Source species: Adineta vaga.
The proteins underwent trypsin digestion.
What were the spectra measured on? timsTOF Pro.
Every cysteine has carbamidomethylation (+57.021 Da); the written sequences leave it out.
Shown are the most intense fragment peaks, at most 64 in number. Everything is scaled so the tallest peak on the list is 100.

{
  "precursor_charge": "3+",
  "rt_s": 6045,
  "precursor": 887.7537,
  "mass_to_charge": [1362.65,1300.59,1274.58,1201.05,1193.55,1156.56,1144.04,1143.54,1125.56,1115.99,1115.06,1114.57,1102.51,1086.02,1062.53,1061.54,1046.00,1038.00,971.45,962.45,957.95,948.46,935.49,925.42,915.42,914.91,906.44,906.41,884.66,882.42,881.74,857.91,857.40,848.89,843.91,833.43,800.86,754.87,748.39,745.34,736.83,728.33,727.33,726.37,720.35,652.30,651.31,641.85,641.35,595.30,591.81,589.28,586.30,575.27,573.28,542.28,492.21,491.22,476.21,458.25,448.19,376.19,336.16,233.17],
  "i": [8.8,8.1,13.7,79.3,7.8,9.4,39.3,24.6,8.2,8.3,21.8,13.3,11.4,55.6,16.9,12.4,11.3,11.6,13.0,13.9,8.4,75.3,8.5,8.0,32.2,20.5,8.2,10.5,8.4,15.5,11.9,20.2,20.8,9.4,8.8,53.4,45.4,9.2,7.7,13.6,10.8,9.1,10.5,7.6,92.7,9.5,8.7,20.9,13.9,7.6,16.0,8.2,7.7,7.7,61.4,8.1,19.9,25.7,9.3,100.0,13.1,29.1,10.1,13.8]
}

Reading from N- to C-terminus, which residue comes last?
Residue: arginine (R).

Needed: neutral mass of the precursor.
(m/z − 1.00728) × 3 = 2660.239 Da.

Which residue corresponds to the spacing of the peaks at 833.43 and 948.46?
Between the peaks lies a gap of 115.03, matching aspartate (D), for which the residue mass is 115.03.

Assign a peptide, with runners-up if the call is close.
LFDDPFDRFFGDQLDLFDPWR
Estimated probability: 0.99

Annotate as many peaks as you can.
| m/z | ion |
|---|---|
| 233.17 | a2+ |
| 376.19 | b3+ |
| 458.25 | y3+ |
| 491.22 | b4+ |
| 573.28 | y4+ |
| 586.30 | y9-H2O++ |
| 595.30 | y9++ |
| 720.35 | y5+ |
| 728.33 | b12-NH3++ |
| 736.83 | b12++ |
| 754.87 | y12++ |
| 800.86 | b13++ |
| 833.43 | y6+ |
| 848.89 | b14-NH3++ |
| 857.40 | b14++ |
| 881.74 | parent-H2O+++ |
| 906.41 | b15-NH3++ |
| 906.44 | y14++ |
| 914.91 | b15++ |
| 915.42 | b15++ isotope |
| 948.46 | y7+ |
| 962.45 | b16-H2O++ |
| 971.45 | b16++ |
| 1061.54 | y8+ |
| 1086.02 | y17++ |
| 1102.51 | b18++ |
| 1143.54 | y18++ |
| 1144.04 | y18++ isotope |
| 1201.05 | y19++ |
| 1274.58 | y20++ |
| 1300.59 | b10+ |

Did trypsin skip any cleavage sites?
Yes, 1; the enzyme did not cut after R8.

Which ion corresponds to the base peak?
The signal at m/z 458.25 corresponds to y3+, namely the last 3 residues (PWR), charge 1+.

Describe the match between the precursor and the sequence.
Calculated m/z 887.7518 implies an error of +2.1 ppm.